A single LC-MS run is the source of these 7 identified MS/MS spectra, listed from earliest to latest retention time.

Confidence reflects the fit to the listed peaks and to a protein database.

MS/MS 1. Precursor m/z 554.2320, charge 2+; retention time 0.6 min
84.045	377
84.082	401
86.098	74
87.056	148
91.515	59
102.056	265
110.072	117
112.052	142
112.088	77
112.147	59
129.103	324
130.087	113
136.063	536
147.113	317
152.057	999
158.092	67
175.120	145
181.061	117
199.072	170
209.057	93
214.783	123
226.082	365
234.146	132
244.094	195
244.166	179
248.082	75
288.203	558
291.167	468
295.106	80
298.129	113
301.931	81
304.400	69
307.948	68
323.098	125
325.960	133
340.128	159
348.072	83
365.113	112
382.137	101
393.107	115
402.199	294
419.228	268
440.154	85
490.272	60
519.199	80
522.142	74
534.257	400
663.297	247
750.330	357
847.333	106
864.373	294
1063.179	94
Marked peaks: 147.113 y1; 234.146 y2; 291.167 y3; 419.228 y4; 534.257 y5; 663.297 y6; 750.330 y7; 864.373 y8; 244.094 b2; 129.103 y1-H2O; 130.087 y1-NH3; 402.199 y4-NH3; 226.082 b2-H2O; 340.128 b3-H2O; 102.056 a1; 84.045 E-H2O immonium; 84.082 K-NH3 immonium; 87.056 N immonium
Proposed peptides:
1. ENNSEDQGSK - 0.99
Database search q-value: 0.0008 | Source protein: Protein PRRC2C (PRRC2C, Q9Y520) | Position in protein: 347-356 | Species: Homo sapiens | Precursor neutral mass: 1106.449 Da

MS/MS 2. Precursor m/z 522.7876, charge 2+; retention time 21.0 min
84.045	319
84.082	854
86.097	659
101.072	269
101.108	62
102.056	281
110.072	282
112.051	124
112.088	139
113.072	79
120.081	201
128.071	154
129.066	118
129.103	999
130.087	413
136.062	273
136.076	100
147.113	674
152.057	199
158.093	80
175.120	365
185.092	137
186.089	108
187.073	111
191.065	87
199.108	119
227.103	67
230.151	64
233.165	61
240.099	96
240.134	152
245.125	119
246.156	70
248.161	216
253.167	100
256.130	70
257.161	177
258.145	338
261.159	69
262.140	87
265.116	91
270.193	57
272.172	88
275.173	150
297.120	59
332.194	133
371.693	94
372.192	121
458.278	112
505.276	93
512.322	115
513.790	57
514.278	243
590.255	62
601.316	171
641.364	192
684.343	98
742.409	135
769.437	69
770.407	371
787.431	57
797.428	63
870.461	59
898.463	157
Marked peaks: 147.113 y1; 275.173 y2; 270.193 b2; 512.322 b4; 641.364 b5; 770.407 b6; 898.463 b7; 129.103 y1-H2O; 130.087 y1-NH3; 257.161 y2-H2O; 258.145 y2-NH3; 253.167 b2-NH3; 742.409 a6; 513.790 precursor-H2O 2+; 514.278 precursor-NH3 2+; 84.045 E-H2O immonium; 84.082 K-NH3 immonium; 86.097 L/I immonium; 101.072 Q immonium; 101.108 K immonium; 102.056 E immonium; 112.088 R-NH3 immonium
Proposed peptides:
1. LRLEEEQK - 0.95
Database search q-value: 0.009 | Source protein: DDRGK domain-containing protein 1 (DDRGK1, Q96HY6) | Position in protein: 163-170 | Species: Homo sapiens | Precursor neutral mass: 1043.561 Da

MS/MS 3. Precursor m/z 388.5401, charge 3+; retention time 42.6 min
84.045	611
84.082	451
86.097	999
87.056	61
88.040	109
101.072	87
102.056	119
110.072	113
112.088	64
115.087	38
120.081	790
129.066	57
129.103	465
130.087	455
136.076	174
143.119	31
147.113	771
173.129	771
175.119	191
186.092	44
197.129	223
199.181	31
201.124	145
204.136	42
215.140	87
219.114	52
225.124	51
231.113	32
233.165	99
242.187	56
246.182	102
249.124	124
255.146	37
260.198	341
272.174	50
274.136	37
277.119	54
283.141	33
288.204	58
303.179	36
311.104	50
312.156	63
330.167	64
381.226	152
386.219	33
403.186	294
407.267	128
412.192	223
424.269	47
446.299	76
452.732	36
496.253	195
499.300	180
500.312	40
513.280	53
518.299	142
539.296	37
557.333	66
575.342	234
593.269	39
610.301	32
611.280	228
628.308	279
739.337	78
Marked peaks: 147.113 y1; 260.198 y2; 407.267 y3; 204.136 y3 2+; 129.103 y1-H2O; 130.087 y1-NH3; 242.187 y2-H2O; 518.299 y4-NH3; 452.732 y7-NH3 2+; 225.124 b2-H2O; 381.226 b3-H2O; 496.253 b4-H2O; 249.124 b4-NH3 2+; 611.280 b5-H2O; 739.337 b6-H2O; 102.056 a1; 215.140 a2; 84.045 E-H2O immonium; 84.082 K-NH3 immonium; 86.097 L/I immonium; 88.040 D immonium; 101.072 Q immonium; 112.088 R-NH3 immonium; 120.081 F immonium
Proposed peptides:
1. ELRDDQFLK - 0.90
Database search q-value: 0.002 | Source protein: Transcription elongation factor SPT6 (SUPT6H, Q7KZ85) | Position in protein: 647-655 | Species: Homo sapiens | Precursor neutral mass: 1162.598 Da

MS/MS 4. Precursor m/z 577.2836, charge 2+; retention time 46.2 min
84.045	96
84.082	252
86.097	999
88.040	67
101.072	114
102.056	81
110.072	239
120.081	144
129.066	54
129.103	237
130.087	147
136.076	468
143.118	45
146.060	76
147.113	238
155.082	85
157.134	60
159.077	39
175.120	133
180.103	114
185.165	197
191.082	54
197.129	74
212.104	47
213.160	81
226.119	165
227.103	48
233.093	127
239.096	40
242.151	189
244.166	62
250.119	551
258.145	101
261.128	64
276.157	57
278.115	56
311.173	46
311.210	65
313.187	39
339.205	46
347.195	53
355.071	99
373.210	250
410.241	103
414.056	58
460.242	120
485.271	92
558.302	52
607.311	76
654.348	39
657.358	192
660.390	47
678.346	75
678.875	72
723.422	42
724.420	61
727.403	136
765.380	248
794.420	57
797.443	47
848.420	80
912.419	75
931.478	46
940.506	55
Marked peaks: 147.113 y1; 276.157 y2; 373.210 y3; 460.242 y4; 607.311 y5; 678.346 y6; 765.380 y7; 912.419 y8; 129.066 b2; 242.151 b3; 129.103 y1-H2O; 130.087 y1-NH3; 258.145 y2-H2O; 848.420 y8-CH4SO; 101.072 a2; 84.045 E-H2O immonium; 84.082 K-NH3 immonium; 86.097 L/I immonium; 102.056 E immonium; 120.081 F immonium
Proposed peptides:
1. GALM[Oxidation]SAFSPEK - 0.99
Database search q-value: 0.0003 | Source protein: Thromboxane-A synthase (TBXAS1, P24557) | Position in protein: 137-147 | Species: Homo sapiens | Precursor neutral mass: 1152.553 Da

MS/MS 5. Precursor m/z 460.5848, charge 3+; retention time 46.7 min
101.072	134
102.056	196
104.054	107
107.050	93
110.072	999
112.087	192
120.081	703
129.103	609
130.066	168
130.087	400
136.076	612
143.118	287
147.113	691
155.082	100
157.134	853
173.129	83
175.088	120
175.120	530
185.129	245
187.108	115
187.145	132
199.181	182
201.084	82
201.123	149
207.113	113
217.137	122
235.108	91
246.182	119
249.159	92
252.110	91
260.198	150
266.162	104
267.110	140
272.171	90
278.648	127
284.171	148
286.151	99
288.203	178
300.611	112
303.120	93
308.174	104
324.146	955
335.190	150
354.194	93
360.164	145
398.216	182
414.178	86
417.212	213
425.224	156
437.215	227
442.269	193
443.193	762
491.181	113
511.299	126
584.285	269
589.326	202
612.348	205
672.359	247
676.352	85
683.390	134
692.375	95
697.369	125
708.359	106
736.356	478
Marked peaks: 147.113 y1; 284.171 y2; 398.216 y3; 511.299 y4; 612.348 y5; 683.390 y6; 308.174 b3; 437.215 b4; 584.285 b5; 697.369 b6; 129.103 y1-H2O; 130.087 y1-NH3; 266.162 y2-H2O; 143.118 a2; 414.178 int(HEF); 102.056 E immonium; 110.072 H immonium; 120.081 F immonium
Proposed peptides:
1. AVHEFLATLNHK - 0.99
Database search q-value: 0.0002 | Source protein: Biorientation of chromosomes in cell division protein 1-like 1 (BOD1L1, Q8NFC6) | Position in protein: 154-165 | Species: Homo sapiens | Precursor neutral mass: 1378.733 Da

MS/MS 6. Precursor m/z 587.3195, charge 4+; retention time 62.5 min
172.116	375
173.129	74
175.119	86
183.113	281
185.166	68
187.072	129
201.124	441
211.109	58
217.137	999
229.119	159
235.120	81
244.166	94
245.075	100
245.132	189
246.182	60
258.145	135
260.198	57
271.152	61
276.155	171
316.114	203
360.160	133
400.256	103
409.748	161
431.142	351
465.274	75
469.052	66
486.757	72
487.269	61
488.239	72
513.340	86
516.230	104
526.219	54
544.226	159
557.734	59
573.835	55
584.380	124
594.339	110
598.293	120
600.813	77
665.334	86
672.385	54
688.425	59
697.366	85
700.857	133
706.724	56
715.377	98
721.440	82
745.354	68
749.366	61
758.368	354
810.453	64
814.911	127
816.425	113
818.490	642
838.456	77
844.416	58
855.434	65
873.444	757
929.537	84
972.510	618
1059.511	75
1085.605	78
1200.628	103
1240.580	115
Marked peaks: 246.182 y2; 400.256 y4; 513.340 y5; 584.380 y6; 721.440 y7; 818.490 y8; 409.748 y8 2+; 573.835 y11 2+; 706.724 y19 3+; 229.119 b2; 600.813 b10 2+; 700.857 b12 2+; 211.109 b2-H2O; 594.339 b5-H2O; 838.456 b7-H2O; 873.444 b15-NH3 2+; 201.124 a2
Proposed peptides:
1. EVINRPFTNESLQPHALGPVK - 0.90
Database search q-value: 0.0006 | Source protein: Kinesin-like protein KIF22 (KIF22, Q14807) | Position in protein: 367-387 | Species: Homo sapiens | Precursor neutral mass: 2345.249 Da
Probably co-isolated: MLDAEDIVGTARPDEK (3+, m/z 587.29): 245.132 b2; 276.155 y2; 360.160 b3; 488.239 y4; 715.377 y6; 816.425 y7; 972.510 y9; 1200.628 y11

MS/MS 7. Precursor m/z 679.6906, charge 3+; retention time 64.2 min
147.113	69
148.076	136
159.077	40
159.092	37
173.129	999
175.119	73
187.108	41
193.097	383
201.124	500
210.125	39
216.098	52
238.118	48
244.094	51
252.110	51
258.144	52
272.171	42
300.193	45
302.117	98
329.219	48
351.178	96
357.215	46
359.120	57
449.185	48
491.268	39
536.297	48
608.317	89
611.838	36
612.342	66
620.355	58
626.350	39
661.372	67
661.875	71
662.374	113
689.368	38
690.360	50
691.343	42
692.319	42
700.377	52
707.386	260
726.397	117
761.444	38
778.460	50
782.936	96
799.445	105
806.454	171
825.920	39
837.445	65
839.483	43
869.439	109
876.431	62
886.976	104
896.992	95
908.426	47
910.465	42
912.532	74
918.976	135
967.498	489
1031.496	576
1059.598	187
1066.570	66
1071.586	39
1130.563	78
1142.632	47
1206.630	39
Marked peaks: 175.119 y1; 692.319 y5; 1031.496 y8; 1130.563 y9; 691.343 y11 2+; 825.920 y14 2+; 869.439 y15 2+; 918.976 y16 2+; 201.124 b2; 300.193 b3; 967.498 y8-CH4SO; 1066.570 y9-CH4SO; 837.445 y15-CH4SO 2+; 886.976 y16-CH4SO 2+; 910.465 y16-NH3 2+; 173.129 a2; 258.144 int(SGL); 351.178 int(VNH); 357.215 int(VSGL)
Proposed peptides:
1. TVVSGLVNHVPLEQM[Oxidation]QNR - 0.90
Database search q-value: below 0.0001 | Source protein: Aminoacyl tRNA synthase complex-interacting multifunctional protein 1 (AIMP1, Q12904) | Position in protein: 188-205 | Species: Homo sapiens | Precursor neutral mass: 2036.050 Da

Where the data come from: The material is from Homo sapiens. The sample: time: 3 h; method: label-free. Enzyme: trypsin. Frag. method: HCD.